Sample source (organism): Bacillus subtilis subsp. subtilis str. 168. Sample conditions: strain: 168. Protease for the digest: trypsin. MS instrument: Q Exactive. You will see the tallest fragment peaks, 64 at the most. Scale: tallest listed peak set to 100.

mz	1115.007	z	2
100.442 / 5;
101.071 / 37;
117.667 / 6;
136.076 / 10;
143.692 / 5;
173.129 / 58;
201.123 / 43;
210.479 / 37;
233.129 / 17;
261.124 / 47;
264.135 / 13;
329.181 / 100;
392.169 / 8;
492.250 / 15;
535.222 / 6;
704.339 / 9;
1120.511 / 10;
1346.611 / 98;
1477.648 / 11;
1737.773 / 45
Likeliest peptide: SIQYPYMPEEGMVEEGELK
Confidence: 0.90
Modifications: none
Elemental formula: C98H149N21O34S2
Calculated monoisotopic mass: 2228.0017 Da
Intensity explained: 86%
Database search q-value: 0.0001
Source protein: Uncharacterized protein YetN (yetN, O06490)
Residues: 176-194
Organism: Bacillus subtilis
Neutral mass: 2227.999 Da
Order taken from the database: S1-I2, P5-Y6, P8-E9, E10-V13, E14-K19
Peak labels: Q immonium at 101.071, Y immonium at 136.076, a2 at 173.129, b2 at 201.123, int. YP-CO at 233.129, int. YP at 261.124, b3 at 329.181, b4 at 492.250, y6 at 704.339, y10 at 1120.511, y12 at 1346.611, y13 at 1477.648, y15 at 1737.773